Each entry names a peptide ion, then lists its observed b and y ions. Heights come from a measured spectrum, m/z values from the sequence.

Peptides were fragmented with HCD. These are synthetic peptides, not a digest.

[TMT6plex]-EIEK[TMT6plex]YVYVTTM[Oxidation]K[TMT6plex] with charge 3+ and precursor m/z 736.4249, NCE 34
692.400,999 (b7^2)
610.868,979 (b6^2)
741.934,619 (b8^2)
561.334,549 (b5^2)
376.276,250 (y1)
792.458,210 (b9^2)
479.802,190 (b4^2)
359.213,180 (b1)
725.406,170 (y4)
824.475,100 (y5)
601.339,90 (b3)
624.359,90 (y3)
987.538,90 (y6)
842.982,80 (b10^2)
472.297,70 (b2)
523.311,50 (y2)
925.031,50 (y11^2)
803.968,40 (y9^2)
868.489,40 (y10^2)
958.597,40 (b4)
916.499,30 (b11^2)
1086.607,30 (y7)
1121.661,30 (b5)
1220.729,30 (b6)
312.683,20 (y3^2)

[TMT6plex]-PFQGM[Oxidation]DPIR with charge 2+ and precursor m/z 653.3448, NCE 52
175.119,999 (y1)
385.256,929 (y3)
474.291,160 (b2)
288.203,70 (y2)
602.350,70 (b3)
659.371,60 (b4)
327.223,30 (b1)
500.283,20 (y4)

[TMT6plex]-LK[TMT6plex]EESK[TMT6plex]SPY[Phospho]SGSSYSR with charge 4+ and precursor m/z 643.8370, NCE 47
175.119,999 (y1)
743.332,420 (y7)
343.254,310 (b1)
1083.414,290 (y9)
656.300,280 (y6)
479.802,270 (b4^2)
415.281,250 (b3^2)
262.151,210 (y2)
497.311,200 (b7^3)
512.246,180 (y4)
425.214,150 (y3)
542.211,150 (y9^2)
523.318,140 (b5^2)
599.278,140 (y5)
350.760,110 (b2^2)
468.301,90 (b6^3)
1170.446,90 (y10)
658.690,70 (b11^3)
829.555,70 (b3)
701.947,60 (b6^2)
958.597,60 (b4)

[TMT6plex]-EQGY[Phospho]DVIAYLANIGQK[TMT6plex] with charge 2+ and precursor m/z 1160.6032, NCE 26
561.356,999 (y3)
1206.704,739 (y9)
902.349,729 (b5)
1114.502,659 (b7)
1135.667,509 (y8)
1185.539,509 (b8)
859.520,500 (y6)
376.276,490 (y1)
788.483,420 (y5)
972.604,410 (y7)
1348.602,390 (b9)
1001.418,350 (b6)
1418.857,350 (y11)
359.213,340 (b1)
1759.851,290 (b13)
487.271,280 (b2)
1461.686,270 (b10)
1532.724,250 (b11)
1319.788,240 (y10)
674.440,220 (y4)
1646.766,140 (b12)
504.334,130 (y2)
787.323,110 (b4)
1944.931,100 (b15)

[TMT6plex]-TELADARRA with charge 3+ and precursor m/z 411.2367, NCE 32
237.151,999 (y4^2)
759.409,260 (b5)
201.632,210 (y3^2)
460.260,170 (b2)
573.345,80 (b3)
386.725,40 (y7^2)
331.218,30 (b1)
644.382,30 (b4)
246.156,20 (y2)
294.664,10 (y5^2)
451.246,10 (y8^2)

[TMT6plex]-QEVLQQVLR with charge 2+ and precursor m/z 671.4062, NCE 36
586.340,999 (b3)
175.119,909 (y1)
699.424,819 (b4)
487.271,709 (b2)
827.482,689 (b5)
955.541,639 (b6)
984.584,559 (y8)
855.541,470 (y7)
358.229,440 (b1)
756.473,310 (y6)
1054.609,280 (b7)
643.389,190 (y5)
288.203,130 (y2)
515.330,120 (y4)
387.271,80 (y3)

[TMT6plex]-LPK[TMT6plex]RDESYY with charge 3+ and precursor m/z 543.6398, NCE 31
643.833,999 (y8^2)
182.081,543 (y1)
343.254,368 (b1)
724.419,298 (b8^2)
345.145,210 (y2)
534.850,210 (b5^2)
399.286,193 (b3^2)
599.371,105 (b6^2)
642.887,105 (b7^2)
1286.658,53 (y8)

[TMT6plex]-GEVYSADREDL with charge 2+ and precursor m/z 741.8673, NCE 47
416.234,999 (b2)
515.303,629 (b3)
678.366,300 (b4)
287.192,240 (b1)
532.273,240 (y4)
765.398,200 (b5)
951.462,120 (b7)
132.102,80 (y1)
247.129,60 (y2)
554.285,40 (b8^2)
836.435,40 (b6)
718.337,30 (y6)
647.299,20 (y5)
676.320,20 (b10^2)
805.369,20 (y7)
1067.500,20 (y9)
376.171,10 (y3)

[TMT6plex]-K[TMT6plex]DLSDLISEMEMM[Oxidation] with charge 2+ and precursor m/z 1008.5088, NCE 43
166.053,999 (y1)
565.845,999 (b6^2)
1017.598,814 (b5)
622.387,444 (b7^2)
297.094,407 (y2)
702.455,370 (b2)
587.428,296 (b1)
665.903,259 (b8^2)
1130.682,222 (b6)
730.424,185 (b9^2)
860.466,111 (b11^2)
815.539,74 (b3)
1243.766,74 (b7)
902.571,37 (b4)

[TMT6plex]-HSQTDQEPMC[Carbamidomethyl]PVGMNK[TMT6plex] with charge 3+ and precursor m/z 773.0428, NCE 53
367.229,999 (b1)
454.261,509 (b2)
798.394,440 (b5)
376.276,290 (y1)
582.320,280 (b3)
490.319,270 (y2)
678.381,260 (y4)
291.664,140 (b3^2)
399.701,120 (b5^2)
184.118,110 (b1^2)
683.367,90 (b4)
227.634,80 (b2^2)
621.359,80 (y3)
777.449,70 (y5)
926.453,70 (b6)
342.187,50 (b4^2)
874.502,50 (y6)
1055.495,40 (b7)

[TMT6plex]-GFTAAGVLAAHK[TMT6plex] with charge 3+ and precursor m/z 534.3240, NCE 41
734.403,999 (b6)
376.276,549 (y1)
833.472,400 (b7)
513.335,380 (y2)
257.171,350 (y2^2)
606.345,320 (b4)
655.409,220 (y4)
584.372,210 (y3)
677.382,210 (b5)
535.308,120 (b3)
292.690,100 (y3^2)
768.493,70 (y5)
434.260,60 (b2)
946.556,60 (b8)
328.208,50 (y4^2)
1017.593,40 (b9)
287.192,30 (b1)
384.750,20 (y5^2)
1088.630,20 (b10)
924.583,10 (y7)